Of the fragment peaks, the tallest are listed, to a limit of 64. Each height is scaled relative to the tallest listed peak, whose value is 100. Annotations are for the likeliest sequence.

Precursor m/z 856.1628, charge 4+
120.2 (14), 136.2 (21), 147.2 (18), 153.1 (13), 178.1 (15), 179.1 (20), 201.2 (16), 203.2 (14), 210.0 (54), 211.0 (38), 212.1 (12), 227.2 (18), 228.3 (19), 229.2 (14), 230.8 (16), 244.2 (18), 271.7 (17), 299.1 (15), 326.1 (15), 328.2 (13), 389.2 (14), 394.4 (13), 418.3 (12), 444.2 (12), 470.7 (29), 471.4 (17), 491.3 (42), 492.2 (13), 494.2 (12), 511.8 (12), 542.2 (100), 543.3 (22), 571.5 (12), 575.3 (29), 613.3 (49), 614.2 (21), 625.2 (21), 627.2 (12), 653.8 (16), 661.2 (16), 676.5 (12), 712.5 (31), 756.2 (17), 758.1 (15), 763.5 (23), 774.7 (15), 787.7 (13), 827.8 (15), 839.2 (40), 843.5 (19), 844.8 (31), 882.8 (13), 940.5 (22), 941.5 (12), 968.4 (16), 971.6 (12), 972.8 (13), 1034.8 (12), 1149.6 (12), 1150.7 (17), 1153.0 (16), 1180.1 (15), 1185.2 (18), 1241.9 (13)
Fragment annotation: 542.2 -> y5; 271.7 -> y5^2+; 613.3 -> y6; 712.5 -> y7; 843.5 -> y8; 940.5 -> y9; 228.3 -> b2; 299.1 -> b3; 1034.8 -> b20^2+; 1185.2 -> b23^2+; 1241.9 -> b24^2+; 1150.7 -> y11-H2O; 210.0 -> b2-H2O; 120.2 -> imm F; 543.3 -> y5 iso1; 614.2 -> y6 iso1
Interpretation: VQALNDMGFAPEPAVVM[Oxidation]GHSGEDLPMVAPGNVR
Conf.: 0.55
Could also be: VQALNDM[Oxidation]GFAPEPAVVMGHSGEDLPMVAPGNVR, 0.35
Species: Homo sapiens
Measured neutral mass: 3420.622 Da

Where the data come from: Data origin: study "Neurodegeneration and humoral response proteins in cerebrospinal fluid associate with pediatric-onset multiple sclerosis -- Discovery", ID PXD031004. The sample material stems from Homo sapiens. Experimental condition: material: cerebrospinal fluid; time: first demyelinating attack. Enzymatic digestion was performed using trypsin. For these measurements the instrument was Orbitrap Fusion. MS2 resolution: low (0.5 m/z tolerance).